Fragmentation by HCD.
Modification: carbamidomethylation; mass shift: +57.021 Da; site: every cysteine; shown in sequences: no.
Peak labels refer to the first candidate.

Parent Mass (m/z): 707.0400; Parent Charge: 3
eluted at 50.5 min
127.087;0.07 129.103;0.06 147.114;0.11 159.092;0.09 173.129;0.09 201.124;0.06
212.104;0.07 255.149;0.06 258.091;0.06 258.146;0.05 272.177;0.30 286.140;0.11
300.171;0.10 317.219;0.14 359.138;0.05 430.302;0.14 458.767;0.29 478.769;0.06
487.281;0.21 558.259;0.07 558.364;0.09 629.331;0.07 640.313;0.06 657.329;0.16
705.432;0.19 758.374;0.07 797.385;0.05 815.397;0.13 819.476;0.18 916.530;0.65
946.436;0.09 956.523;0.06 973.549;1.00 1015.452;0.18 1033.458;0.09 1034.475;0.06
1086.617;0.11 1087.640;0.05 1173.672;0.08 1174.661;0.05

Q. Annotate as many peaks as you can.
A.
y1 +K	147.114
y3 +GL	317.219
y4 +L	430.302
y5 +Q	558.364
y6 +F	705.432
y7 +N	819.476
y8 +P	916.530
y8++	458.767
y9 +G	973.549
y9++	487.281
y11 +SI	1173.672
b2 +WI	300.171
b4 +EE	558.259
b5 +V	657.329
b6 +T	758.374
b7 +G	815.397
b8 +M	946.436
y1-H2O	129.103
y9-NH3	956.523
y9-NH3++	478.769
b7-H2O	797.385
b9-H2O	1015.452
a2	272.177
a5	629.331
int(VT-CO)	173.129
int(VT)	201.124
int(PN)	212.104
int(VTG)	258.146
W immonium	159.092

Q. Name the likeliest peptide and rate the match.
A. WIEEVTGMSIGPNFQLGLK
Confidence in the match: very likely

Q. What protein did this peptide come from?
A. Calponin-3 (CNN3, Q15417), residues 35 to 53.

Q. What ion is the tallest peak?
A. The ion observed at m/z 973.549 is y9. It represents the last 9 residues (GPNFQLGLK), charge 1+.